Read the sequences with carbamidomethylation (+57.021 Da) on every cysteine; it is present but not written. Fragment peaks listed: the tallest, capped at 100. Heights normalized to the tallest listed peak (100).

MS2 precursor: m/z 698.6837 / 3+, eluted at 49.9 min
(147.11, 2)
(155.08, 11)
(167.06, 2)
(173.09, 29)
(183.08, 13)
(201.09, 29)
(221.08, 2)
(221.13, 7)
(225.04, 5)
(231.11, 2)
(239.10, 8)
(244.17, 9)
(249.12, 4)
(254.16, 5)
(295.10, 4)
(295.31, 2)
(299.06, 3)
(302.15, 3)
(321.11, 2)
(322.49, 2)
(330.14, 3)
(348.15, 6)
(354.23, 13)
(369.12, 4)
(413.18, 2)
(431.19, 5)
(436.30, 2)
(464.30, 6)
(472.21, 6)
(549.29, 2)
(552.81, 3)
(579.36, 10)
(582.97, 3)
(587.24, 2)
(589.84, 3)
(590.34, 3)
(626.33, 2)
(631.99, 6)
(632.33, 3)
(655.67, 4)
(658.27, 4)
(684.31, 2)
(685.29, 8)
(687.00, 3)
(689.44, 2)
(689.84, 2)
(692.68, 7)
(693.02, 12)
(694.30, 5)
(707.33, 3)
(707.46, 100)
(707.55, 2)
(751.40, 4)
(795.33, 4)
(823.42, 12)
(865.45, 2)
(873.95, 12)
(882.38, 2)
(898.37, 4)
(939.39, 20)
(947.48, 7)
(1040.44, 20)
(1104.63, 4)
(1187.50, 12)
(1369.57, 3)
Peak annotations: y1 147.11 | a2 173.09 | b2-H2O 183.08 | b2 201.09 | int(FT-CO) 221.13 | int(FT-H2O) 231.11 | y2 244.17 | int(FT) 249.12 | int(PR) 254.16 | b3-H2O 330.14 | b3 348.15 | y6++ 354.23 | b4-H2O 431.19 | int(PRPI) 464.30 | int(DAER) 472.21 | y16+++ 582.97 | y10++ 589.84 | y10++ 13C 590.34 | y17+++ 631.99 | y18+++ 655.67 | b13-H2O++ 685.29 | p-H2O+++ 692.68 | p-H2O+++ 13C 693.02 | b13++ 694.30 | y6 707.46 | y13++ 751.40 | y15++ 823.42 | y16++ 873.95 | b9-H2O 898.37 | y17++ 947.48 | b13-H2O 1369.57
Best hit: EAFTGSHADAERDPRPIPK
Assignment confidence: probable
Modifications: none
Molecular formula: C90H140N28O30
Precursor error: +0.1 ppm
Explained intensity: 68%
Backbone bonds with an ion: 9 of 18
Protein match: Uncharacterized protein (LtaPh_2205300, A0A640KGD8)
Residues: 804-822
Species: Leishmania tarentolae
Order not fixed by the main ion series: G5-S6, H7-D9, A10-D13, P14-I17

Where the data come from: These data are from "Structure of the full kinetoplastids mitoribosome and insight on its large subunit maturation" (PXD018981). Species in the dataset: Leishmania tarentolae and Trypanosoma cruzi cruzi. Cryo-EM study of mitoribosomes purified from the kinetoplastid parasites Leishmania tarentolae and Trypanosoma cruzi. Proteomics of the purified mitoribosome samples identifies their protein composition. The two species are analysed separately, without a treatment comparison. Proteolytic enzyme: trypsin. MS/MS on Q Exactive, fragmentation by HCD.